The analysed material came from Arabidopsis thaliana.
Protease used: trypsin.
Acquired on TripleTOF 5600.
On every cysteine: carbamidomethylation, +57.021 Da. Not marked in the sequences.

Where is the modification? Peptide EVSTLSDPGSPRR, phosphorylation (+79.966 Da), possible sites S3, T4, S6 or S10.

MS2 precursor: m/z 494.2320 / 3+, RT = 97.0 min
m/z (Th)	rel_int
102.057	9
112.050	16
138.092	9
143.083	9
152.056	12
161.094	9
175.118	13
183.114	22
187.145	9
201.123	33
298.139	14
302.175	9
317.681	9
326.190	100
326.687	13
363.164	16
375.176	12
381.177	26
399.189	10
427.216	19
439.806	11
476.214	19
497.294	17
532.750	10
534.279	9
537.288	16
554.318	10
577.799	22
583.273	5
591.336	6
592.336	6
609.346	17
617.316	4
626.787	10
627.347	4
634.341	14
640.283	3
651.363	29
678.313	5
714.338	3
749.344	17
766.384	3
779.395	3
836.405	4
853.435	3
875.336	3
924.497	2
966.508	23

There is a fit between y6 2+ at 375.176, b6 at 617.316 and y6 at 749.344 and S10, and none between y6 2+ at 375.176, b6 at 617.316 and y6 at 749.344 and S6. S10 accounts for y6 2+ at 375.176, y9 2+ at 532.750 and y6 at 749.344, which T4 cannot do. S10 fits y6 2+ at 375.176, y9 2+ at 532.750 and y6 at 749.344; the alternative, S3, fails to. The peptide is EVSTLSDPGS(ph)PRR, with the modification on S10.

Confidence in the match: confident
Peak labels:
ion	m/z
y1	175.118
y4 2+	298.139
y6	749.344
y6 2+	375.176
y9 2+	532.750
y10 2+	583.273
y11 2+	626.787
b6	617.316
y4-H3PO4	497.294
y5-H3PO4	554.318
y6-H3PO4	651.363
y6-H3PO4 2+	326.190
y7-H3PO4	766.384
y8-H3PO4	853.435
y8-H3PO4 2+	427.216
y9-H3PO4	966.508
y10-H3PO4 2+	534.279
y11-H3PO4 2+	577.799
b4-H2O	399.189
b7-H2O	714.338
a2	201.123